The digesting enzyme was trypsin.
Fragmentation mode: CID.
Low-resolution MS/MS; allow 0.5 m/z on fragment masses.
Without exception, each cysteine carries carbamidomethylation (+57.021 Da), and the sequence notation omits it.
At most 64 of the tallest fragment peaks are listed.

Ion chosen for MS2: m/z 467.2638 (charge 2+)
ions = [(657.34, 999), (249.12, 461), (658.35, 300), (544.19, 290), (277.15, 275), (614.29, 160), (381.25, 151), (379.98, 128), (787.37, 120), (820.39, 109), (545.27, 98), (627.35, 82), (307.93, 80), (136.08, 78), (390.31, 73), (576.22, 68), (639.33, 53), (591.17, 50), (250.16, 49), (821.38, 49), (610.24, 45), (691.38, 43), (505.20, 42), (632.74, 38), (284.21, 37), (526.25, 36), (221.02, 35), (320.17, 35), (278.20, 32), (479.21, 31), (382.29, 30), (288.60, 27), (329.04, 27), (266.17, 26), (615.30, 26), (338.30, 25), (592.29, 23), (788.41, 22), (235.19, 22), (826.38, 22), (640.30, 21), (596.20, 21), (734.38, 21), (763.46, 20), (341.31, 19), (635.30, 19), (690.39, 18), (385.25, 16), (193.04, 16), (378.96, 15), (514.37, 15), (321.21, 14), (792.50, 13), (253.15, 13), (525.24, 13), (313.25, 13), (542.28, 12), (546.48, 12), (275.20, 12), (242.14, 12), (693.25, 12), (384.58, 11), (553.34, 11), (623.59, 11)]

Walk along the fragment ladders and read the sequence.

A neutral mass of 932.513 Da follows from the precursor at m/z 467.2638 with charge 2+.

y series, C-terminal end first, starting from the mass of water plus a proton (19.018):
y2 284.21: +265.19 = a gap consistent with H + K/Q
y3 381.25: +97.04 = P
y4 544.19: +162.94 = Y
y5 657.34: +113.15 = L/I
y6 820.39: +163.05 = Y
Difference between MH+ and the last y ion: 113.13 = L/I

Take a proton (1.007) as the start and read the b series from the N-terminus:
b2 277.15: +276.14 = a gap consistent with E + F, or E + M(+15.99), or L/I + Y
b3 390.31: +113.16 = L/I
b4 553.34: +163.03 = Y
b6 787.37: +234.03 = a gap consistent with A + Y, or F + S, or H + P, or M(+15.99) + S
Interval from the last b ion to the full peptide (MH+ less H2O): 128.14 = K/Q

The complement of y 284.21 lies 137.05 from b 787.37: H

LYIYPHK is the matched peptide, and its calculated mass is 932.512 Da. The masses do not tell L from I or K from Q, so that choice is not read from the ladders.

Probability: 99%
Peak annotations: 657.34 is y5, 249.12 is a2, 658.35 is y5 isotope, 544.19 is y4, 277.15 is b2, 381.25 is y3, 787.37 is b6, 820.39 is y6, 545.27 is y4 isotope, 136.08 is imm. Y, 390.31 is b3, 639.33 is y5-H2O, 821.38 is y6 isotope, 284.21 is y2, 526.25 is y4-H2O, 382.29 is y3 isotope, 266.17 is y2-H2O, 788.41 is b6 isotope, 553.34 is b4